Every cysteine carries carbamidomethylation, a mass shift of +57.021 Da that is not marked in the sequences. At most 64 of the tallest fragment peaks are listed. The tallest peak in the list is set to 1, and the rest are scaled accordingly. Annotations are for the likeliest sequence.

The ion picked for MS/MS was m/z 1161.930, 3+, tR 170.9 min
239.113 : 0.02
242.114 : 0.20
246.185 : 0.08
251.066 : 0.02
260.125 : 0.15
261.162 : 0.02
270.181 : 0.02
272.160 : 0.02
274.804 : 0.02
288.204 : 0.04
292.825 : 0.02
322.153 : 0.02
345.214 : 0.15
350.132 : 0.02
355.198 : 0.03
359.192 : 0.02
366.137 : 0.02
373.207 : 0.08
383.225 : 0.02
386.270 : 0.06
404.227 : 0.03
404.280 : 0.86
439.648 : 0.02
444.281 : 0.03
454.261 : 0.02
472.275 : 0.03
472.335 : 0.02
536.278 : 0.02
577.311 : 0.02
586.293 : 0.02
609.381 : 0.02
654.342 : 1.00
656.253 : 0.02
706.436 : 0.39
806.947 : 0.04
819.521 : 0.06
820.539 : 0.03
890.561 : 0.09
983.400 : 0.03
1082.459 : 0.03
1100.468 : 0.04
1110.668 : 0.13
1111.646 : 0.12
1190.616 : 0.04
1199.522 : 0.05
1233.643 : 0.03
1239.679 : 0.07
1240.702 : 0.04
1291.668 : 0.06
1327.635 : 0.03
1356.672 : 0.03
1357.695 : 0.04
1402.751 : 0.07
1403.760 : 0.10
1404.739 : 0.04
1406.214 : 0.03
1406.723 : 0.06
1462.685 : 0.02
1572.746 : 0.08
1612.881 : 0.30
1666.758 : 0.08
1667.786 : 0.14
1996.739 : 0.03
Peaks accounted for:
242.114 → internal TTG-H2O
260.125 → internal TTG
270.181 → internal GIV
272.160 → internal TGI
288.204 → y(2)+
345.214 → y(6)-NH3++
373.207 → internal TTGI
609.381 → y(5)+
706.436 → y(6)+
806.947 → y(14)++
819.521 → y(7)+
890.561 → y(8)+
1233.643 → y(23)++
1239.679 → y(11)+
1356.672 → y(25)++
1402.751 → y(12)+
1403.760 → y(12)+ iso1
1406.214 → y(26)++
1406.723 → y(26)++ iso1
1612.881 → y(14)+
Best candidate: SGRTTGIVMDSGDGVTHTVPIYEGYALPHAILR (prob. 0.90)
PTMs: none
Share of listed intensity explained: 36%
Cleavages seen: 11 of 32
Neutral mass: 3482.768 Da
Order taken from the database: S1-I7, M9-D10, S11-V19, P20-I21, E23-Y25, H29-I31, L32-R33

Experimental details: The sample was taken from Homo sapiens. Experimental condition: material: colon mucosa biopsy (sigmoid); clinical group: healthy control; method: nanoLC C18, Q Exactive Plus, positive DDA, label-free. Tandem mass spectra were obtained by HCD.